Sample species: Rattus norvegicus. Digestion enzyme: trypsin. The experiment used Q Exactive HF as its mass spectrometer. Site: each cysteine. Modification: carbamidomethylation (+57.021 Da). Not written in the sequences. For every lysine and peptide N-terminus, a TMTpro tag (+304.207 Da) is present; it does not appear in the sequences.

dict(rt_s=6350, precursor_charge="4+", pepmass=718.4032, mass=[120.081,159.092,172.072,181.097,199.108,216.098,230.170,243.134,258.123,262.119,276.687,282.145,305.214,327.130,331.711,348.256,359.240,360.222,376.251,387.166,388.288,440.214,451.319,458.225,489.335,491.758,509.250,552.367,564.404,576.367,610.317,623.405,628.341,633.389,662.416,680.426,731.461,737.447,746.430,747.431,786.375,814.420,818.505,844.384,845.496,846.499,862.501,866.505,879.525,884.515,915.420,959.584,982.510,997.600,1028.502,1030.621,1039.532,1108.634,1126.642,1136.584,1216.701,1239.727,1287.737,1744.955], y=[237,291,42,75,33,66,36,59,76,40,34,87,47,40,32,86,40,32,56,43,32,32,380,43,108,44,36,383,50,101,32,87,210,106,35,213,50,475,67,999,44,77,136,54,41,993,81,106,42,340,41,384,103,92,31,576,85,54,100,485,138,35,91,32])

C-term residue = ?
Lysine (K)

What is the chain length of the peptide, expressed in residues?
Residue count: 22.

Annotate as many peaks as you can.
b5 (747.431) | b6 (846.499) | b8 (1030.621) | y5 (737.447) | b7 (959.584) | y2 (552.367) | y1 (451.319) | y6 (884.515) | W immonium (159.092) | F immonium (120.081) | y4 (680.426) | b9 (1216.701) | a6 (818.505) | b2 (489.335) | b4 (633.389) | y6-H2O (866.505) | b3 (576.367) | y8 (1126.642) | y7 (997.600) | b10 (1287.737) | y3 (623.405) | a1 (348.256) | internal AW (258.123) | internal SQ (216.098) | internal IE (243.134) | b1 (376.251) | y8-H2O (1108.634) | tag ion (305.214) | internal ESQI (458.225) | internal WAE (387.166) | internal GN (172.072) | internal FGG (262.119) | y9 (1239.727) | y4-H2O (662.416) | y2(2+) (276.687) | y5-H2O(2+) (360.222) | b14 (1744.955) | y4-H2O(2+) (331.711)

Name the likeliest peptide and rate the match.
ALSGNVIAWAESQIEIFGGATK 0.99

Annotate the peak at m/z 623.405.
m/z 623.405 is y3: the last 3 residues (ATK), charge 1+.